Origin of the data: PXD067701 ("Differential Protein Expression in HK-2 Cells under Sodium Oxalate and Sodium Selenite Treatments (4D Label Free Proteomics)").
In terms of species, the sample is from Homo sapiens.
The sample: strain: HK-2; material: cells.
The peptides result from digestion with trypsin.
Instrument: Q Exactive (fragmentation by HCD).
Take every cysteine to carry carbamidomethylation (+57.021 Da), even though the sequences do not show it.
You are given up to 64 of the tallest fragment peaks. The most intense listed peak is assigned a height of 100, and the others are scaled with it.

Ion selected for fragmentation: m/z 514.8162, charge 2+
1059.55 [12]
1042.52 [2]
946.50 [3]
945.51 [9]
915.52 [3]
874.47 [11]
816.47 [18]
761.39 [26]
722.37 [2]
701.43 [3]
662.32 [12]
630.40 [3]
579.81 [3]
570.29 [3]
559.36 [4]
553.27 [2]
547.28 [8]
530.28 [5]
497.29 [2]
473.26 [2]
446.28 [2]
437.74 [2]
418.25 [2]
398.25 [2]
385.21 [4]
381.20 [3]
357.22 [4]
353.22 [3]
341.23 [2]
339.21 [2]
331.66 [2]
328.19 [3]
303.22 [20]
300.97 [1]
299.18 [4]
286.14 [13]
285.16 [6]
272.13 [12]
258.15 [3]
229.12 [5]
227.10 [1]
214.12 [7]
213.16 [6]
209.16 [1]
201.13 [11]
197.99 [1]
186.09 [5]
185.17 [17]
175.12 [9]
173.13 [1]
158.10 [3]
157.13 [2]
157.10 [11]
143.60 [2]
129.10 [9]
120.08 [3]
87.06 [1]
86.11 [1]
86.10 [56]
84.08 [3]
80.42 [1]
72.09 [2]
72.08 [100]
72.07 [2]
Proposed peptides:
1) IVDAALSALR, highly likely, 90%
Modified residues: none | Monoisotopic mass: 1027.6026 Da | Error: +14.8 ppm | Matched intensity: 52% | Bond coverage: 7 of 9 | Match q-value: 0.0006 | Protein match: Protein disulfide-isomerase A6 (PDIA6, Q15084) | Residues: 123-132 | Species: Homo sapiens | Observed mass: 1027.618 Da | Specificity: one end was not made by the enzyme | Order not shown by the fragments: S7-L9
Labelled peaks:
  72.08 imm. V
  86.10 imm. L/I
  816.47 y(8)
  185.17 a(2)
  286.14 int(VDA)
  201.13 int(LS)
  175.12 y(1)
  213.16 b(2)
  559.36 y(5)
  328.19 b(3)
  158.10 y(1)-NH3
  915.52 y(9)
  701.43 y(7)
  630.40 y(6)
  446.28 y(4)
  173.13 int(LS-CO)